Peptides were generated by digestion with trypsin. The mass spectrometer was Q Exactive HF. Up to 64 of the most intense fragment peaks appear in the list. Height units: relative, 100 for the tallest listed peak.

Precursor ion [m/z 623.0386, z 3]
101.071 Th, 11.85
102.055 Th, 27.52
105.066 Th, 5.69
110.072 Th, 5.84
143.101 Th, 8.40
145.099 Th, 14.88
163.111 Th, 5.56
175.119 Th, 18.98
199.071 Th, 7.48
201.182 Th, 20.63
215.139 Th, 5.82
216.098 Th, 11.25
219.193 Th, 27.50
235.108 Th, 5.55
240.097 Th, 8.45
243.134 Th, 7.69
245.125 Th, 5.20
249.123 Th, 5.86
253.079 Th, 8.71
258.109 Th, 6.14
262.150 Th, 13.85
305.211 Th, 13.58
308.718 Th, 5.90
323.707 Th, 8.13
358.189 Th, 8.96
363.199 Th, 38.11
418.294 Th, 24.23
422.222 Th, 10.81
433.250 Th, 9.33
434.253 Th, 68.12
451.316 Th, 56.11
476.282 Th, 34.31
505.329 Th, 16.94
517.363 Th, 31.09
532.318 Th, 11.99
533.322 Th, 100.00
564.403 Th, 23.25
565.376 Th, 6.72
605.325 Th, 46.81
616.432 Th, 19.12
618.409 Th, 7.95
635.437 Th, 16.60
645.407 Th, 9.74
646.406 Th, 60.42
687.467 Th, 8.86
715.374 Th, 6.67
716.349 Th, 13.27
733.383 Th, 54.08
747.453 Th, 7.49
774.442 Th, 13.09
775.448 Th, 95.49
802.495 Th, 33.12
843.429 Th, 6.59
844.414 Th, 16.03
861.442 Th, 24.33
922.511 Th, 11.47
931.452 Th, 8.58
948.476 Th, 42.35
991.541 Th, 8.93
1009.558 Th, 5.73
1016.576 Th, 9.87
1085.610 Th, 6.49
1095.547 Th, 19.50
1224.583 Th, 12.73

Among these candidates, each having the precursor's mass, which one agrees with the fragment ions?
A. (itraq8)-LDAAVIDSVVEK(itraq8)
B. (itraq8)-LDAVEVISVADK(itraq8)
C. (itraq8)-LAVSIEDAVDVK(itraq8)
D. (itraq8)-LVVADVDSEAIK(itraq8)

Candidate D.

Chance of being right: 99%
Annotated peaks:
451.316	y1
564.403	y2
635.437	y3
418.294	b1
517.363	b2
616.432	b3
687.467	b4
802.495	b5
618.409	y3-NH3
747.453	y4-NH3
1085.610	b8-H2O
102.055	immonium E
305.211	whole tag